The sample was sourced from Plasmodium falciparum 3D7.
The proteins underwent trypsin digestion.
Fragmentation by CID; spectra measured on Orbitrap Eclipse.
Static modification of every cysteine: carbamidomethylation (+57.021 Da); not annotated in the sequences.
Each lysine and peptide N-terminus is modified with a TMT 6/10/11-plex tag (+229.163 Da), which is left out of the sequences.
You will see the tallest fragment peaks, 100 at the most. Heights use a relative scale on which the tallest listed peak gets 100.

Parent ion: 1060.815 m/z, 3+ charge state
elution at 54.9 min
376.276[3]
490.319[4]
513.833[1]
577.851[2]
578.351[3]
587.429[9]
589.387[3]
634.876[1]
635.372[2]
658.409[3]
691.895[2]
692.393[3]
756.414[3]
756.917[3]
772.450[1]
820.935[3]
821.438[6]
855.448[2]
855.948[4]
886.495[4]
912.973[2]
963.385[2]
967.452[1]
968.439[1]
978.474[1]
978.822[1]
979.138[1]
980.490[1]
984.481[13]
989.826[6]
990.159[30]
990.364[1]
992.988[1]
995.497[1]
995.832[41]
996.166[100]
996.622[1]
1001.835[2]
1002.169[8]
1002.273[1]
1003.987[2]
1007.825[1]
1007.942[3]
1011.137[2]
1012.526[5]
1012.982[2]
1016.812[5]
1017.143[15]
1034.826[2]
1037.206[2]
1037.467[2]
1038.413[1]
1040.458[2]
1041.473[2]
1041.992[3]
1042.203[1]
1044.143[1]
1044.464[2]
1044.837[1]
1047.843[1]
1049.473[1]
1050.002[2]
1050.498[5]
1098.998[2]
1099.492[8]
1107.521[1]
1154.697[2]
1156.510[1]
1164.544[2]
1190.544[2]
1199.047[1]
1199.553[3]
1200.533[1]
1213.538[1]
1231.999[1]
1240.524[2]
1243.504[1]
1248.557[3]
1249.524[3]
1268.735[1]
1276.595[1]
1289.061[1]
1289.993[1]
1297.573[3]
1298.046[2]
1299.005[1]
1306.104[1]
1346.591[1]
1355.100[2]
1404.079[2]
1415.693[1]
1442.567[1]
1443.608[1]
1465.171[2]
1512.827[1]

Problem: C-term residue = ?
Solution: Residue: lysine (K).

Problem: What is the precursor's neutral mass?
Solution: Multiplying (m/z − 1.00728) by 3 gives a neutral mass of 3179.423 Da.

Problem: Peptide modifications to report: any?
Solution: Yes. Modification entry: phosphorylation on S11 and phosphorylation on S17.

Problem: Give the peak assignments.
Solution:
y_6 984.481
b_1 587.429
y_7 1099.492
b_10++ isotope 821.438
y_2 490.319
y_6-H3PO4 886.495
b_11-H3PO4++ isotope 855.948
b_9++ isotope 756.917
b_10++ 820.935
b_9++ 756.414
y_3 589.387
y_4-H3PO4 658.409
b_6++ isotope 578.351
y_1 376.276
b_11-H3PO4++ 855.448
b_6++ 577.851
b_6 1154.697
b_14-H3PO4++ 1050.002
b_13++ 1041.473
b_7++ isotope 635.372
b_8++ 691.895
b_14++ 1098.998
y_5-H3PO4 772.450
b_7++ 634.876
y_6-NH3 967.452
b_7 1268.735

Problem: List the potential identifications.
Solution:
- KPNNIENNEES(+79.97)NCDNNS(+79.97)VNK - near certain

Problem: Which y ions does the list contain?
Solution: y1, y2, y3, y6 and y7.

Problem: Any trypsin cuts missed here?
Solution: Missed cleavages: none.